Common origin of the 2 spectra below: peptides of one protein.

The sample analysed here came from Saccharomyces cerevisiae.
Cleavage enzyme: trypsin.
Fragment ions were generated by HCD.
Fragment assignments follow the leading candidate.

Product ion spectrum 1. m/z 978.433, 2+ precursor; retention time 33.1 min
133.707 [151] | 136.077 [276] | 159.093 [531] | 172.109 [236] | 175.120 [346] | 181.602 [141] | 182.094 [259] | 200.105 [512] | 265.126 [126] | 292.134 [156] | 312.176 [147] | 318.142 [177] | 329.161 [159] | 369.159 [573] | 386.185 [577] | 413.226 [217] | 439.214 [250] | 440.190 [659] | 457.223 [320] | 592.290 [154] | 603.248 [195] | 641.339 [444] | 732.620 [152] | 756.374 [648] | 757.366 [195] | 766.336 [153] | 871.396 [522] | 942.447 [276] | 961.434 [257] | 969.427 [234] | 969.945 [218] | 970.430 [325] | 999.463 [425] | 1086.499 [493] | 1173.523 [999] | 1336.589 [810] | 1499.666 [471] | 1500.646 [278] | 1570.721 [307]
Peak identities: y11 = 1173.523 | y12 = 1336.589 | b4-NH3 = 440.190 | y6 = 756.374 | b3 = 386.185 | b3-NH3 = 369.159 | immonium W = 159.093 | y7 = 871.396 | b2 = 200.105 | y10 = 1086.499 | y13 = 1499.666 | y5 = 641.339 | y9 = 999.463 | y1 = 175.120 | b4 = 457.223 | y14 = 1570.721 | immonium Y = 136.077 | y8 = 942.447 | b2-H2O = 182.094 | b4-H2O = 439.214 | a2 = 172.109 | prec-H2O++ = 969.427 | y3 = 413.226 | b5-NH3 = 603.248 | AWA internal = 329.161 | b6-NH3 = 766.336 | y2 = 312.176
Best match: QAWAYYSSGAN[+0.9840]DEVTHR (0.98)

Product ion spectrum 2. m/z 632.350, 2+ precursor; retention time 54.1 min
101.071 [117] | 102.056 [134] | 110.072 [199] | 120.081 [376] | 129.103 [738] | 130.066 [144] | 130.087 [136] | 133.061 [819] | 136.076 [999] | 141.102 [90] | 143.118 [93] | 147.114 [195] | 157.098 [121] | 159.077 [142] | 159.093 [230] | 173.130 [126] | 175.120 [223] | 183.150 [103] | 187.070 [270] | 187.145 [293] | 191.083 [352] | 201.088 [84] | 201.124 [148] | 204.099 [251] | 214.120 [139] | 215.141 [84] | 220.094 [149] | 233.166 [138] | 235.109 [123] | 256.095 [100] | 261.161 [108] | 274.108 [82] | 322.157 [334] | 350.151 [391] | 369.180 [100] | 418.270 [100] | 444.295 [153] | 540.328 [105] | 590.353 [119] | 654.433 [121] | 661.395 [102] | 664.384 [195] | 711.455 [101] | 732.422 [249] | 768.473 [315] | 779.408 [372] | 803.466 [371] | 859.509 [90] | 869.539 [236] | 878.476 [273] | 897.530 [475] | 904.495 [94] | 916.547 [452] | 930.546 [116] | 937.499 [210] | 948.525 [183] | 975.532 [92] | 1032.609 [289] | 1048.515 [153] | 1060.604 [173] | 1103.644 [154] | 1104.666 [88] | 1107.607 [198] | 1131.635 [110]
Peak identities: immonium Y = 136.076 | y1 = 133.061 | a2 = 129.103 | b9 = 897.530 | immonium F = 120.081 | a10 = 1032.609 | y2-NH3 = 187.070 | y2 = 204.099 | a9 = 869.539 | y8 = 937.499 | y10 = 1107.607 | b10 = 1060.604 | a11 = 1103.644 | b3 = 214.120 | b2 = 157.098 | b11 = 1131.635 | b6 = 540.328
Best match: GVGLGRPFLYAN (0.99)

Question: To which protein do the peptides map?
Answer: L-lactate dehydrogenase (cytochrome) (CYB2, P00175).

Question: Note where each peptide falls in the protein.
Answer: QAWAYYSSGANDEVTHR (219-235), GVGLGRPFLYAN (508-519).

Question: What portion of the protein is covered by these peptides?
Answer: The protein has 591 residues and they cover 29 of them (5%).